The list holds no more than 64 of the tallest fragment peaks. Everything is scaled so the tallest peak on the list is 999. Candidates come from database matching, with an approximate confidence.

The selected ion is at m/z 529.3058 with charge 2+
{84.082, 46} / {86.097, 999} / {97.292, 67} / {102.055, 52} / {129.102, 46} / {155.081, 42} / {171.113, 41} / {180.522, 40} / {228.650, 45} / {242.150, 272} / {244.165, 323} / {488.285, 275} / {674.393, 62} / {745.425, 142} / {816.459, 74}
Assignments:
244.165 → y2
488.285 → y4
674.393 → y6
745.425 → y7
816.459 → y8
242.150 → b3
129.102 → y1-H2O
171.113 → internal-GL
84.082 → Imm-K-NH3
86.097 → Imm-L/I
First choice: AGLAASVPFPK (firm)
Mods: none
Calculated monoisotopic mass: 1056.5968 Da
Error: +0.3 ppm
Explained intensity: 90%
Backbone bonds with an ion: 5 of 10
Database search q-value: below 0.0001
Precursor neutral mass: 1056.597 Da

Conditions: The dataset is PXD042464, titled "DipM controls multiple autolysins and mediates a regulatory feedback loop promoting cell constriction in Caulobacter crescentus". Organism of origin: Caulobacter vibrioides. The enzyme used for digestion was trypsin. Peptides were fragmented with HCD and the spectra were recorded on Q Exactive Plus.